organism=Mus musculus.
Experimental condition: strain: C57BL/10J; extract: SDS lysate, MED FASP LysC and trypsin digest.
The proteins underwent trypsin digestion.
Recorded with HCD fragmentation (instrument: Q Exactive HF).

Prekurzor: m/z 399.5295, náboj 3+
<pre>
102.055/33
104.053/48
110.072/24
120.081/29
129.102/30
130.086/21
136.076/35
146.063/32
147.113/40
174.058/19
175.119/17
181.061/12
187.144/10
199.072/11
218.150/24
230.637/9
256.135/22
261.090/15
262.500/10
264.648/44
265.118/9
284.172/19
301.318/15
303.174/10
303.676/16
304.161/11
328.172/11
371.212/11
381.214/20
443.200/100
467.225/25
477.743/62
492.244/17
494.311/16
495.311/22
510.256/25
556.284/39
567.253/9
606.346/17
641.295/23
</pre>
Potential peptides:
1) GRNDLMEYAK 0.99
Modified residues: none; Precursor error: +0.9 ppm; Cleavages seen: 7 of 9; Organism: Mus musculus; Neutral mass: 1195.567 Da
Ions assigned: 102.055 = imm. E, 104.053 = imm. M, 129.102 = y1-H2O, 130.086 = y1-NH3, 136.076 = imm. Y, 147.113 = y1, 218.150 = y2, 261.090 = ME internal, 328.172 = b3, 381.214 = y3, 443.200 = b4, 492.244 = y4-H2O, 510.256 = y4, 556.284 = b5, 641.295 = y5